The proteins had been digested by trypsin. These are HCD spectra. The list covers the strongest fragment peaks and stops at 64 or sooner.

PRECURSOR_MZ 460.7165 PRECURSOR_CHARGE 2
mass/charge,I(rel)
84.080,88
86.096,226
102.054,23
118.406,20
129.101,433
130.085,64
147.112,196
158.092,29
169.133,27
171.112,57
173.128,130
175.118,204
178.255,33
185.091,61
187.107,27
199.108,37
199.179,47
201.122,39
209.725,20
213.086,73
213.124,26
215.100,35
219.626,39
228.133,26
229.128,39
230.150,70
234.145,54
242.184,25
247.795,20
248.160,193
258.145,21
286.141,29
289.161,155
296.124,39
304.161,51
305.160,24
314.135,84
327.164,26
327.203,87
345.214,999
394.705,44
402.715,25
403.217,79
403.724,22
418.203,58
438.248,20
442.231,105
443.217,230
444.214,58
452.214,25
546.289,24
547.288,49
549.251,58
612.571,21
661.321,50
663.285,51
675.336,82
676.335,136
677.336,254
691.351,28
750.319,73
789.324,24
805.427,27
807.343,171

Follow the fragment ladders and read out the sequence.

Precursor at m/z 460.7165 and 2+, hence neutral mass 919.418 Da.

y ladder (C-terminus first), start = water + proton (19.018):
y1 175.118: +156.100 = R
y2 289.161: +114.043 = N
y3 418.203: +129.042 = E
y5 663.285: +245.082 = tentatively M + N, order unknown
y6 750.319: +87.034 = S
y7 807.343: +57.024 = G
Delta (MH+ - last y): 113.08 = L/I

b series read N-terminus first; origin at a proton (1.007):
b2 171.112: +170.105 = tentatively A + V, or G + L/I, order unknown
b3 258.145: +87.033 = S

Combined: LGS{245.082}ENR. These steps give only the mass of each gap. L stands for leucine or isoleucine, which have the same mass.

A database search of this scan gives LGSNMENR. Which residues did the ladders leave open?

NM weighs 245.083, for the gap of 245.082.
Calculated mass 919.418 Da; observed 919.418 Da.

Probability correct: 0.99
Assigned peaks:
y1 +R: 175.118
y2 +N: 289.161
y3 +E: 418.203
y5 +NM: 663.285
y6 +S: 750.319
y7 +G: 807.343
b2 +LG: 171.112
b3 +S: 258.145
y1-NH3: 158.092
y7-H2O: 789.324
a3: 230.150
Imm-L/I: 86.096
Imm-E: 102.054